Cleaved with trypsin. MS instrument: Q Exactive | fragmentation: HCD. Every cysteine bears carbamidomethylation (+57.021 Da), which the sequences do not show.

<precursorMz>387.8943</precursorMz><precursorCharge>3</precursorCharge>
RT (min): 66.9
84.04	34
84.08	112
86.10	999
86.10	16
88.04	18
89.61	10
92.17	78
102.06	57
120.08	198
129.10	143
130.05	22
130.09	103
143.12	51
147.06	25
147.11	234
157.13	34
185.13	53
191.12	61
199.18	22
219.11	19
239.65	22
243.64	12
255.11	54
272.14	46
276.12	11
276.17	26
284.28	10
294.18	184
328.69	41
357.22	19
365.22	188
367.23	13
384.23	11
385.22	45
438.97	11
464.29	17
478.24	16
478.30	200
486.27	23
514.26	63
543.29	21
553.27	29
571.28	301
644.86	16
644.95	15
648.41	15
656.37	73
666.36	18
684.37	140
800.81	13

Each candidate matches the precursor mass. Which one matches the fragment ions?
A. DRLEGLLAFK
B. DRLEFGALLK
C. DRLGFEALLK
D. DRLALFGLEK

It is A, DRLEGLLAFK. The b and y ion matches total 11 for A, 5 for B, 3 for C and 3 for D.

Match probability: 0.99
Marked peaks: 147.11 (y1 +K) | 294.18 (y2 +F) | 365.22 (y3 +A) | 478.30 (y4 +L) | 239.65 (y4^2) | 648.41 (y6 +GL) | 272.14 (b2 +DR) | 385.22 (b3 +L) | 514.26 (b4 +E) | 571.28 (b5 +G) | 684.37 (b6 +L) | 129.10 (y1-18) | 130.09 (y1-17) | 276.17 (y2-18) | 255.11 (b2-17) | 553.27 (b5-18) | 666.36 (b6-18) | 88.04 (a1) | 357.22 (a3) | 486.27 (a4) | 543.29 (a5) | 656.37 (a6) | 157.13 (internal-LA-28) | 185.13 (internal-LA) | 191.12 (internal-AF-28) | 219.11 (internal-AF) | 84.04 (immonium E-18) | 84.08 (immonium K-17) | 86.10 (immonium L/I) | 102.06 (immonium E) | 120.08 (immonium F)